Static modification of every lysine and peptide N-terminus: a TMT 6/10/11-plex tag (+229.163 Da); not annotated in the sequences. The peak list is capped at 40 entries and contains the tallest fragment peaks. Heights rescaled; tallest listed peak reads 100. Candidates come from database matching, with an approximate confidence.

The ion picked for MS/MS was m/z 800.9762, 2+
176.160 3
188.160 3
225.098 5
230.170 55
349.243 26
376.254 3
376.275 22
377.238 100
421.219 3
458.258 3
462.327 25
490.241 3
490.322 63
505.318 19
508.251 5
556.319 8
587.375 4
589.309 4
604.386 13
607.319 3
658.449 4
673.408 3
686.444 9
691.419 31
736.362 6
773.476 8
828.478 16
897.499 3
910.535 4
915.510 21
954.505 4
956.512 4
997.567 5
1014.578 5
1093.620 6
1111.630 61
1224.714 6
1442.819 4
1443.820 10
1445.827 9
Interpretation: FIPVSHSVEK (confidence 99%)
Formula: C69[13C]8H123N15[15N]2O19
Calculated monoisotopic mass: 1599.9390 Da
Precursor mass error: -0.7 ppm
Backbone bonds with an ion: 9 of 9
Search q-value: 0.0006
Species: Drosophila melanogaster
Measured neutral mass: 1599.938 Da
Residues the ladder does not order: none
Matched peaks:
225.098: int. SH
230.170: whole tag
349.243: a1
376.275: y1
377.238: b1
421.219: int. PVSH
458.258: y6^2+
462.327: a2
490.322: b2
505.318: y2
508.251: int. PVSHS
556.319: y8^2+
587.375: b3
604.386: y3
607.319: int. PVSHSV
658.449: a4
673.408: y4-H2O
686.444: b4
691.419: y4
773.476: b5
828.478: y5
897.499: y6-H2O
910.535: b6
915.510: y6
997.567: b7
1014.578: y7
1093.620: y8-H2O
1111.630: y8
1224.714: y9

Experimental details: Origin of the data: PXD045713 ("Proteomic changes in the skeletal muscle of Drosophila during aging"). organism=Drosophila melanogaster. Sample conditions: run type: fraction series; strain: w1118; material: thorax (skeletal muscle), male; mixed conditions: age 1 week and 8 weeks; fraction: 7. The proteins had been digested by trypsin. The peptide ions were fragmented by HCD; the mass spectrometer was Orbitrap Fusion.